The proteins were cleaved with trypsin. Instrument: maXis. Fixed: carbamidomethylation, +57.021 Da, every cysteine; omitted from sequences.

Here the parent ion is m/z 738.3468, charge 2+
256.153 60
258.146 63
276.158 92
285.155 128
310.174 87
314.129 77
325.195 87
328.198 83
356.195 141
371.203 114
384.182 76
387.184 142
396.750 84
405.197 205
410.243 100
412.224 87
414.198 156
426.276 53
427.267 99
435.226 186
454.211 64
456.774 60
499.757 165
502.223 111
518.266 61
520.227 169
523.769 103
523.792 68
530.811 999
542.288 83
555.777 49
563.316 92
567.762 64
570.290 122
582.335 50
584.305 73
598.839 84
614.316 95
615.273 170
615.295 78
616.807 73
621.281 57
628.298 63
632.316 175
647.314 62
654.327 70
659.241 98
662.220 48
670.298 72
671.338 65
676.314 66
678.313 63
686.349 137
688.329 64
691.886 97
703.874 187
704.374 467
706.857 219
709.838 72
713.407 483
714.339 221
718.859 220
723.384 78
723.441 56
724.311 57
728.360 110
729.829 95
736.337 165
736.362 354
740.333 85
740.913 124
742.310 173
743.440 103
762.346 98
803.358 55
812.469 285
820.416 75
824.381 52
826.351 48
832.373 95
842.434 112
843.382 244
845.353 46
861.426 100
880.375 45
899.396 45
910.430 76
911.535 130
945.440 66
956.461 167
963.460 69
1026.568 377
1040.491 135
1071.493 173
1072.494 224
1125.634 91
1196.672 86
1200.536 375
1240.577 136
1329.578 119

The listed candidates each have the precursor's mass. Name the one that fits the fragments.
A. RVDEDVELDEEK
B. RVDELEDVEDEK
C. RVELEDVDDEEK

A (RVDEDVELDEEK). Count the b and y ions that match: 13 for A, 6 for B and 7 for C.

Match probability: 0.99
Peak identities: 258.146: y2-H2O+, 276.158: y2+, 371.203: b3+, 387.184: y3-H2O+, 405.197: y3+, 520.227: y4+, 615.273: b5+, 615.295: y5-H2O+, 686.349: a6+, 714.339: b6+, 729.829: precursor-NH3++, 762.346: y6+, 826.351: b7-NH3+, 843.382: b7+, 861.426: y7+, 956.461: b8+, 1071.493: b9+, 1072.494: b9+ isotope, 1200.536: b10+, 1329.578: b11+